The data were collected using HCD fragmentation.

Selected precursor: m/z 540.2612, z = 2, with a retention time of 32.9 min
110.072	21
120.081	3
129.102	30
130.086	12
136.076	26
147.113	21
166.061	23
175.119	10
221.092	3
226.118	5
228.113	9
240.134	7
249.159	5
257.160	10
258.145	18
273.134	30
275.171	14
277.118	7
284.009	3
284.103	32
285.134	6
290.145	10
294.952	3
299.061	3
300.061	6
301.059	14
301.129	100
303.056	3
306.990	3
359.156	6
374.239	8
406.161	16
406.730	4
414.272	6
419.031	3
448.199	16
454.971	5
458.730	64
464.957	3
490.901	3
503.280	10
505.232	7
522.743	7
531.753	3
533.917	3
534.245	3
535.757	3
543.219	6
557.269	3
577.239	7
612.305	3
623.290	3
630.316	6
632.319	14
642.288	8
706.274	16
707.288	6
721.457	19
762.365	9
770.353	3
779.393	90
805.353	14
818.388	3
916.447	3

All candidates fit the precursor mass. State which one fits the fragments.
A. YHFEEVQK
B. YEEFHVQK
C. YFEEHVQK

A: YHFEEVQK. Matched b and y ions: 13 for A, 7 for B and 7 for C.

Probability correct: 99%
Assigned peaks: imm. H = 110.072 | imm. F = 120.081 | y1-H2O = 129.102 | y1-NH3 = 130.086 | imm. Y = 136.076 | y1 = 147.113 | y2-H2O = 257.160 | y2-NH3 = 258.145 | a2 = 273.134 | y2 = 275.171 | int. FE = 277.118 | int. HF = 285.134 | b2 = 301.129 | y3 = 374.239 | int. FEE = 406.161 | b3 = 448.199 | y7++ = 458.730 | y4 = 503.280 | int. FEEV = 505.232 | precursor-NH3++ = 531.753 | int. HFEE = 543.219 | b4 = 577.239 | y5 = 632.319 | b5 = 706.274 | y6-NH3 = 762.365 | y6 = 779.393 | b6 = 805.353 | y7 = 916.447